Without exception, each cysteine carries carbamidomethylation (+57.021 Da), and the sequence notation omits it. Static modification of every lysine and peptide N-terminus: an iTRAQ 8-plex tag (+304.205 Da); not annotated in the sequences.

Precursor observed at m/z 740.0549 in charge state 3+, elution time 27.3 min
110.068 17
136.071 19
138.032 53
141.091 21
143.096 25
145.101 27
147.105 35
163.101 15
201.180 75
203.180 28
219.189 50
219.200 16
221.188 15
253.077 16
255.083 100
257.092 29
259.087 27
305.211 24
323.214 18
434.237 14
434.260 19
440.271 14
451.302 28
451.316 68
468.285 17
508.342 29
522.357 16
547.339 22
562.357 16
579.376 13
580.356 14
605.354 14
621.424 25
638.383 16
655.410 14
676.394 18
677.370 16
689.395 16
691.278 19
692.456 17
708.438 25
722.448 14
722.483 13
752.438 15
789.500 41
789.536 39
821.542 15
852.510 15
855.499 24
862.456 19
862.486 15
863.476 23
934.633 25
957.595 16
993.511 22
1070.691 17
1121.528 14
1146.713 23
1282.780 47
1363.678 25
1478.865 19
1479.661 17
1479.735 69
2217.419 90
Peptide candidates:
#1 ELEADMQNQFEQK [fairly confident]
Theoretical neutral mass: 2217.1197 Da | Share of listed intensity explained: 14% | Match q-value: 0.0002 | Measured neutral mass: 2217.143 Da
Identified fragments: 305.211 = tag ion, 434.260 = b1, 451.316 = y1, 547.339 = b2, 562.357 = y2-NH3, 579.376 = y2, 676.394 = b3, 855.499 = y4, 862.456 = b5, 1121.528 = b7
Probable second peptide in the scan: YGIKPDLVSLAK, charge 3, m/z 739.47; its peaks: 522.357 = y2, 638.383 = b3, 821.542 = y5, 934.633 = y6, 1070.691 = b4, 1146.713 = y8

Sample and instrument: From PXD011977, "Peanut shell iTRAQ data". Sample source (organism): Arachis hypogaea. Cleavage enzyme: trypsin. The measurements were made on TripleTOF 5600.